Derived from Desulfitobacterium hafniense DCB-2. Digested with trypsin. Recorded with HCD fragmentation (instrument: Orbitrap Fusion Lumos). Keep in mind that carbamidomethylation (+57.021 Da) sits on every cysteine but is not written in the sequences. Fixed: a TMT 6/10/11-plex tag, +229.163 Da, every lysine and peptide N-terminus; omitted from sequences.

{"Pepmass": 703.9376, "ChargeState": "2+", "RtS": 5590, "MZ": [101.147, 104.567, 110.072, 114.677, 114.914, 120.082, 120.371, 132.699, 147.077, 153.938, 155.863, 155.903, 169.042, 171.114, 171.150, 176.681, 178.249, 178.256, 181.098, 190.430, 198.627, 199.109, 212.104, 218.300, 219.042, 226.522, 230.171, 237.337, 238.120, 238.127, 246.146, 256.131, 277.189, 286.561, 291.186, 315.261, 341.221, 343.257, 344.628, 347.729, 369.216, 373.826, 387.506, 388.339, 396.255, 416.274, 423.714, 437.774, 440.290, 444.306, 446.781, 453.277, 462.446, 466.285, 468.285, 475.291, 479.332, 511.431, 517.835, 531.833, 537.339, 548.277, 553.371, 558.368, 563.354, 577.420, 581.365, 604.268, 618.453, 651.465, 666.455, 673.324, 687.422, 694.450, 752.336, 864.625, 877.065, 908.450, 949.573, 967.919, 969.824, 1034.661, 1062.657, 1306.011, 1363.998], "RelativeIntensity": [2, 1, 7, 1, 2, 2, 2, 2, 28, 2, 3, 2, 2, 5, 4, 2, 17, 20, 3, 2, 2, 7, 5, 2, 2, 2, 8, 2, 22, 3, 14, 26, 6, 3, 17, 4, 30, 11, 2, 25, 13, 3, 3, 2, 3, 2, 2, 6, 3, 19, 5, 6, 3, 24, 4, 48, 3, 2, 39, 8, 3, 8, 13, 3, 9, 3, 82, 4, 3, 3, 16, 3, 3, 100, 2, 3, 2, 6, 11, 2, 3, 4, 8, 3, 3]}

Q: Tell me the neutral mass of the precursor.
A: 1405.861 Da. Working: subtract the proton mass 1.00728 from the m/z, then multiply by 2.

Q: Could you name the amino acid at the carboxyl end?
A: Q (glutamine).

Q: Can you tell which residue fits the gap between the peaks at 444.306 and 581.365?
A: The gap is 137.059, which matches histidine (H), residue mass 137.059.

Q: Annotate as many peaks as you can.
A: b4 = 694.450 | b3 = 581.365 | b7^2 = 475.291 | y1 = 147.077 | int. PTG = 256.131 | b7-18^2 = 466.285 | int. PTG-18 = 238.120 | b2 = 444.306 | a4 = 666.455 | y2 = 246.146 | int. LPTG = 369.216 | a3 = 553.371 | b7 = 949.573 | b1 = 343.257 | b3-18 = 563.354 | whole tag = 230.171 | b8^2 = 531.833 | b8 = 1062.657 | immonium H = 110.072 | int. PT = 199.109 | b6-18^2 = 437.774 | b6^2 = 446.781 | int. GI = 171.114 | int. PTGIV = 468.285 | a8 = 1034.661 | a1 = 315.261 | b5^2 = 396.255 | int. PT-18 = 181.098 | y4-18 = 440.290

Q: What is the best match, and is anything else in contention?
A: ITHLPTGIVVQ, 99%

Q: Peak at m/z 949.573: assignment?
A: m/z 949.573 is labelled b7, which refers to the first 7 residues (ITHLPTG), charge 1+.

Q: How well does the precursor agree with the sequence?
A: That is an error of +7.9 ppm, since the calculated m/z is 703.9321.